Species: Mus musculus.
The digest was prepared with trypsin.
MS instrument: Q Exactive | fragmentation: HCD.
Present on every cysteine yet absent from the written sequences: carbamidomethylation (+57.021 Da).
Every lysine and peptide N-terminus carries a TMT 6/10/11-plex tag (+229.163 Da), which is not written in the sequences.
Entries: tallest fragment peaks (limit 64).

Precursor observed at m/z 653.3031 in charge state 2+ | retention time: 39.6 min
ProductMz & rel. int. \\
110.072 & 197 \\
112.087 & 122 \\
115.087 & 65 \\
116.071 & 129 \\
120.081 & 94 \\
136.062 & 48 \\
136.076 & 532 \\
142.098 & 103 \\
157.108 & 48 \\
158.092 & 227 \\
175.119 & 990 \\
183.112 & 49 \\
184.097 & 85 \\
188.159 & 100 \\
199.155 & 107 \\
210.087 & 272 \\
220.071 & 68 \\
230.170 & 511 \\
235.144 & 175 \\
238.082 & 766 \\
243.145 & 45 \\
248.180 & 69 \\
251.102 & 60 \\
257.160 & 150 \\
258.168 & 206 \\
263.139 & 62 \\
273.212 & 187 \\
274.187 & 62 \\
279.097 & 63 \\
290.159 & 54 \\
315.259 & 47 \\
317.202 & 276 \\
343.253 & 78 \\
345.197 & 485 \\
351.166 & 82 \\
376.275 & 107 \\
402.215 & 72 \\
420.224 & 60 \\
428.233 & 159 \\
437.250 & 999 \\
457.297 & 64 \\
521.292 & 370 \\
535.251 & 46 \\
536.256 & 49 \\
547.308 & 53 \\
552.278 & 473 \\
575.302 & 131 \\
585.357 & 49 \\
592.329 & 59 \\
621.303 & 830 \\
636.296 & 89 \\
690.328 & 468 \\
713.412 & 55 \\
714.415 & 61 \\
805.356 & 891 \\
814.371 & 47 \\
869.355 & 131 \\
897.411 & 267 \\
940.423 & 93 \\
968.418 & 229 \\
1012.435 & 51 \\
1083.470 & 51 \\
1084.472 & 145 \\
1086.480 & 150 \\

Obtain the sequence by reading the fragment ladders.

The neutral mass of the precursor (m/z 653.3031, 2+) is 1304.592 Da.

y ions in order from the C-terminus, measured from water plus a proton (19.018):
y1 175.119: +156.101 = R
y2 274.187: +99.068 = V
y3 437.250: +163.063 = Y
y4 552.278: +115.028 = D
y6 814.371: +262.093 = a gap (could be D + F, or M + M, in either order)
Step from the final y ion to the whole peptide (MH+): 491.23 = a gap (could be D + M(+15.99), or M + M, after taking off the terminal +229.16, in either order)

The b series is read from the N-terminus and starts from a proton (1.007):
b1 345.197: +344.190 = D with the terminal +229.16
b 869.355: +524.158 = a stretch of undetermined residues
Difference between MH+ less water and the last b ion: 418.23 = a stretch of undetermined residues

b 345.197 plus y 814.371 differs from the neutral mass plus two protons by 147.04 = M(+15.99)

These steps get as far as DM(ox)<262.093>DYVR, leaving the gaps open.

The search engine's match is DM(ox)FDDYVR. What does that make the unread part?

262.093 = FD (calculated 262.095)
Whole peptide: calculated 1304.591 Da, measured 1304.592.

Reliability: confident, 99%
Explained peaks: y1 175.12 | y2 274.19 | y3 437.25 | y4 552.28 | y6 814.37 | b1 345.20 | b5 869.36 | y1-H2O 157.11 | y1-NH3 158.09 | y2-NH3 257.16 | y3-NH3 420.22 | y4-NH3 535.25 | y7-CH4SO 897.41 | b2-CH4SO 428.23 | b3-CH4SO 575.30 | b4-CH4SO 690.33 | b5-CH4SO 805.36 | b6-CH4SO 968.42 | a1 317.20 | precursor-CH4SO++ 621.30 | Imm-R-NH3 112.09 | Imm-F 120.08 | Imm-Y 136.08 | cleaved tag 230.17